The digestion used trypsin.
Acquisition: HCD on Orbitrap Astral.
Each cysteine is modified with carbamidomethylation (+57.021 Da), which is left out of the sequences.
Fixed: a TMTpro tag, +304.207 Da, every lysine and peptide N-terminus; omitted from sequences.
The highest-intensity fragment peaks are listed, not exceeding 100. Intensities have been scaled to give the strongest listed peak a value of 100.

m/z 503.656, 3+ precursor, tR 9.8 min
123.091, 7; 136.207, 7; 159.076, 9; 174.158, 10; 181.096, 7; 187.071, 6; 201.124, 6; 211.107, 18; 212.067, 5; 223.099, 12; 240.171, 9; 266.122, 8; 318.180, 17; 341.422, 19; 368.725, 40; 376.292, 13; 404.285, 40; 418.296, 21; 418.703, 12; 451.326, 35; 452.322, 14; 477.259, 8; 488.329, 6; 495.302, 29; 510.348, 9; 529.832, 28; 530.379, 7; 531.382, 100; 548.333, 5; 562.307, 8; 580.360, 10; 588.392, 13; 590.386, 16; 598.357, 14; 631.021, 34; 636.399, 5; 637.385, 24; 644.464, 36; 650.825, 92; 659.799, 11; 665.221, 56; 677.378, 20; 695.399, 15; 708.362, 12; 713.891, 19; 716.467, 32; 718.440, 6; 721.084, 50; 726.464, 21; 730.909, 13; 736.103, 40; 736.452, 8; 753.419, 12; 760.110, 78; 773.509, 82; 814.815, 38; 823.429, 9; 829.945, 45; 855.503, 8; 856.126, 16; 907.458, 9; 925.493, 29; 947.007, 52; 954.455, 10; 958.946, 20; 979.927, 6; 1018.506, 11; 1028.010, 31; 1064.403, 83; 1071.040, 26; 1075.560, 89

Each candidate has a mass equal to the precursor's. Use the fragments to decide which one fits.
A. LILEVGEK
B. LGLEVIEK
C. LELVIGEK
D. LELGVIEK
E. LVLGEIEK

A
Counting the matched b and y ions gives 9 for A, 3 for B, 4 for C, 3 for D and 3 for E.

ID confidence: high
Peaks accounted for: 531.382 = b2 | 773.509 = b4 | 368.725 = y4^2 | 644.464 = b3 | 451.326 = y1 | 637.385 = y3 | 418.296 = b1 | 580.360 = y2 | 736.452 = y4 | 718.440 = y4-H2O